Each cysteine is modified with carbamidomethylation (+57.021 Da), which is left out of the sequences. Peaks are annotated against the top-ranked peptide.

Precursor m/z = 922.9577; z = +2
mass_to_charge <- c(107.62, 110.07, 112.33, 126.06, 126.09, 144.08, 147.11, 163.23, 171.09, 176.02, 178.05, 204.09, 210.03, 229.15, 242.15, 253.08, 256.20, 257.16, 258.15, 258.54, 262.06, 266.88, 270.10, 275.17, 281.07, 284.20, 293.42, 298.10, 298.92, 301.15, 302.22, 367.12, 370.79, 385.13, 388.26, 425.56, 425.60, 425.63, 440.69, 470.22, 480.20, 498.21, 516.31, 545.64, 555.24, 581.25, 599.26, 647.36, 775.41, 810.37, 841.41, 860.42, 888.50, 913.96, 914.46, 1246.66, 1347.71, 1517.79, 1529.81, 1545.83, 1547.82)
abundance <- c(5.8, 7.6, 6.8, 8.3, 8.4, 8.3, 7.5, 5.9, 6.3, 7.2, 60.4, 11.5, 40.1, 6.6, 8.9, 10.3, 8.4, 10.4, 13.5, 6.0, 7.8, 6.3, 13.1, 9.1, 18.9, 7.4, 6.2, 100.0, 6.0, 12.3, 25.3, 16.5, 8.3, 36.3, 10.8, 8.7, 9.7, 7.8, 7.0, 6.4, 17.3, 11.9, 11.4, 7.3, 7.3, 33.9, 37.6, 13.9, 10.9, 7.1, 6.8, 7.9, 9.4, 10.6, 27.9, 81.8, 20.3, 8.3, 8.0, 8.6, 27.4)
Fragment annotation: 147.11 is y1 +K, 275.17 is y2 +Q, 388.26 is y3 +L, 516.31 is y4 +Q, 647.36 is y5 +M, 775.41 is y6 +Q, 888.50 is y7 +L, 1246.66 is y10 +PNF, 1347.71 is y11 +T, 1547.82 is y13 +SL, 298.10 is b2 +CH, 385.13 is b3 +S, 498.21 is b4 +L, 599.26 is b5 +T, 257.16 is y2-H2O, 258.15 is y2-NH3, 1529.81 is y13-H2O, 367.12 is b3-H2O, 480.20 is b4-H2O, 581.25 is b5-H2O, 270.10 is a2, 470.22 is a4, 913.96 is p-H2O++, 242.15 is LQ internal, 110.07 is imm. H
Possible sequences:
* CHSLTPNFLQMQLQK: highly likely
PTMs: only the fixed ones; Formula: C80H129N23O23S2; Theoretical neutral mass: 1843.9073 Da; Precursor mass error: -3.5 ppm; Intensity explained: 56%; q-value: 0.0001; From protein: Kelch-like ECH-associated protein 1 (KEAP1, Q14145); Position in protein: 273-287; Taxon: Homo sapiens; Order not fixed by the main ion series: C1-H2, P6-F8

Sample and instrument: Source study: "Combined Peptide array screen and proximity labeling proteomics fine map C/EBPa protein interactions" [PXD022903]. The specimen is from Homo sapiens. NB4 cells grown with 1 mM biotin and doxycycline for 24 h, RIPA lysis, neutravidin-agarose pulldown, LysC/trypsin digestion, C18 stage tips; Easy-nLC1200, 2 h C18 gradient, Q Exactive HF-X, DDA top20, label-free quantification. Digest: trypsin. Method used for fragmentation: HCD.